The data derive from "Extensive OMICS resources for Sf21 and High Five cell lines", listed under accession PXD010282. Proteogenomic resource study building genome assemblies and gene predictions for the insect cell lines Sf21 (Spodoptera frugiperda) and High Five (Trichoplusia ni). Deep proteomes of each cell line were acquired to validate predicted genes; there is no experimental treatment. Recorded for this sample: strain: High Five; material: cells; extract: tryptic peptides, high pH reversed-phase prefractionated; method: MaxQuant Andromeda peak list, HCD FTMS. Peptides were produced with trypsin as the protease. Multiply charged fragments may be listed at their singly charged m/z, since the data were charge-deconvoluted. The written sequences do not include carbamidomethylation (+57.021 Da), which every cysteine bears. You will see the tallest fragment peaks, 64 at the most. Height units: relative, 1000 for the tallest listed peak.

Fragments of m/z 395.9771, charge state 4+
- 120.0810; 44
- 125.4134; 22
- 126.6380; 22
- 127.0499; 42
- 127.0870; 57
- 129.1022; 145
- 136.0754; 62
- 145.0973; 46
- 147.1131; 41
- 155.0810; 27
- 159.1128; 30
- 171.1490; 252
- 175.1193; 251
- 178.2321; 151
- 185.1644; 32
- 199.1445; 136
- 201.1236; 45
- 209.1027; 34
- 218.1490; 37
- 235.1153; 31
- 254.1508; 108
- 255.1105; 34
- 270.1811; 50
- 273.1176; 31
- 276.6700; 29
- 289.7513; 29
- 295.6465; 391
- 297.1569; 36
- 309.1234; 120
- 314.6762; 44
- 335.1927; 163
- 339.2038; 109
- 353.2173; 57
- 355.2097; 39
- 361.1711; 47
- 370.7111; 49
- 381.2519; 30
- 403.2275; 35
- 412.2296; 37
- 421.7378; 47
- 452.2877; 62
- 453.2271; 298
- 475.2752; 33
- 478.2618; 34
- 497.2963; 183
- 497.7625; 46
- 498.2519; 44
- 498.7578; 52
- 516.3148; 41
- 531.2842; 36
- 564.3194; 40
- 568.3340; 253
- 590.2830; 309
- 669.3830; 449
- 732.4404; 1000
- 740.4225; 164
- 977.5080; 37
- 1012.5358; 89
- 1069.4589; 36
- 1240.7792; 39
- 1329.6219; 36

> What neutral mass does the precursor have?
1579.879 Da, where the mass equals 4 times (m/z − 1.00728).

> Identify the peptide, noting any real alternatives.
VVASLVGNTATAGHKR
Chance of being right: 99%

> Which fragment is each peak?
171.1490: a2+
175.1193: y1+
199.1445: b2+
255.1105: int. GNT-H2O
270.1811: b3+
273.1176: int. GNT
335.1927: y6++
339.2038: b4-H2O+
370.7111: y7++
412.2296: y8-H2O++
452.2877: b5-H2O+
478.2618: y9++
497.2963: y4+
497.7625: y10-H2O++
498.2519: y10-NH3++
498.7578: y10-NH3++ iso1
568.3340: y5+
669.3830: y6+
740.4225: b8+
1012.5358: y10+